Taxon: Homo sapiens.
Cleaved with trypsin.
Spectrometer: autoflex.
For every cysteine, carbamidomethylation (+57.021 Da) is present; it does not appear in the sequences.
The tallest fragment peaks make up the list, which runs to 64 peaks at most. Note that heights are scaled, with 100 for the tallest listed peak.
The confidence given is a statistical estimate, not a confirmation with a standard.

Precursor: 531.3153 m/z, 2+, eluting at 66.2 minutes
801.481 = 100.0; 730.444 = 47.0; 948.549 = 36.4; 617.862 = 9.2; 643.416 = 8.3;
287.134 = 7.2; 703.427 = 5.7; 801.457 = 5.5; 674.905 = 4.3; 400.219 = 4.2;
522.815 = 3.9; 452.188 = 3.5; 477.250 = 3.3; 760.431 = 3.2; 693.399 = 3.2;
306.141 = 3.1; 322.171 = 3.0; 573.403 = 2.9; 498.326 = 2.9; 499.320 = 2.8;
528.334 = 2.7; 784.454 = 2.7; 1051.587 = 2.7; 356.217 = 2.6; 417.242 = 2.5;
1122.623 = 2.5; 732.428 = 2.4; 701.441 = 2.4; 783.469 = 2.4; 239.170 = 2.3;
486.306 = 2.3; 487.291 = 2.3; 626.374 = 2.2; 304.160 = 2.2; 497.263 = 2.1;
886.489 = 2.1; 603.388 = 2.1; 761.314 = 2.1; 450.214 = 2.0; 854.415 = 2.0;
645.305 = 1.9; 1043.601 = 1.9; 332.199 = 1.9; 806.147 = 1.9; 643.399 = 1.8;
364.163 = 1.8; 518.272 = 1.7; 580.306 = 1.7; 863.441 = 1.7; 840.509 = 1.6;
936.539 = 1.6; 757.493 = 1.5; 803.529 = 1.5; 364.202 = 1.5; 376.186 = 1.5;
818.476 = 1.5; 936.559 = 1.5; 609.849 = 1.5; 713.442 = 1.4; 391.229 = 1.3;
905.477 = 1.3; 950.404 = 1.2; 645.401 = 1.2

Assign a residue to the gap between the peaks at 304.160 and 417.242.
The two peaks differ by 113.082; this matches leucine or isoleucine (L/I), residue mass 113.084.

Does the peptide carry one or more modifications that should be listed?
No.

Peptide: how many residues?
9 residues long.

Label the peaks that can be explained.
{"y7": 801.481, "y6": 730.444, "y8": 948.549, "y5": 643.416, "y2-NH3": 287.134, "y3-NH3": 400.219, "p-NH3++": 522.815, "y7-NH3": 784.454, "internal-LLE": 356.217, "y3": 417.242, "y7-H2O": 783.469, "y2": 304.160, "b3": 332.199, "b6": 645.401}

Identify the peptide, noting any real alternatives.
IFASLLLER
Match confidence: very strong, 99%